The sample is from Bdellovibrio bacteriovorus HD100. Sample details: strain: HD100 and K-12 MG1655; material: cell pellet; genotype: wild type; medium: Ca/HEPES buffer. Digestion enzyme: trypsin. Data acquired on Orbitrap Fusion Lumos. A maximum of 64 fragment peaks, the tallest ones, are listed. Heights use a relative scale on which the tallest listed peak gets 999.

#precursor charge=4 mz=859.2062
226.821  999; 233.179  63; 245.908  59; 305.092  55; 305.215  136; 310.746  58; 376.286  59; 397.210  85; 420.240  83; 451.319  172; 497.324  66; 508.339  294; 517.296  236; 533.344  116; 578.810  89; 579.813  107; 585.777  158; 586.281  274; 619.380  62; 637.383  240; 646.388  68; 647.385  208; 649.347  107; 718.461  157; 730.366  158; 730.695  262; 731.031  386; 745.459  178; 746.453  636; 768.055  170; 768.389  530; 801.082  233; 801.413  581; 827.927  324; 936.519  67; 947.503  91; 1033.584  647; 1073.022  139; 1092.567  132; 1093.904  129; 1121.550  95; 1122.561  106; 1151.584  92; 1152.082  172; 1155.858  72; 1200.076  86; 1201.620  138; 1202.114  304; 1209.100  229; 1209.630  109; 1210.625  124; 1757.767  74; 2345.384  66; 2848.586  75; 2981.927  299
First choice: (+304.21)-DRYGQMDVEENDK(+304.21)LVPEGIEGK(+304.21)
Chance of being right: 0.90
Monoisotopic mass: 3432.8017 Da | Precursor mass error: -1.7 ppm | Share of listed intensity explained: 40% | Backbone bonds with an ion: 9 of 21 | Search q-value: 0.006 | Precursor neutral mass: 3432.796 Da | Order not shown by the fragments: R2-D7, V8-K13, E17-I19
Fragment annotation: y1+ 451.319; y2+ 508.339; y3+ 637.383; y6+ 936.519; y7+ 1033.584; y7++ 517.296; b1+ 420.240; b7++ 585.777; b13+++ 730.366; b14++ 1151.584; b14+++ 768.055; b15+++ 801.082; y3-H2O+ 619.380; int PEGI 397.210; tag ion 305.215; b13+++ isotope 730.695; b13+++ 2nd isotope 731.031; b15+++ isotope 801.413; b14++ isotope 1152.082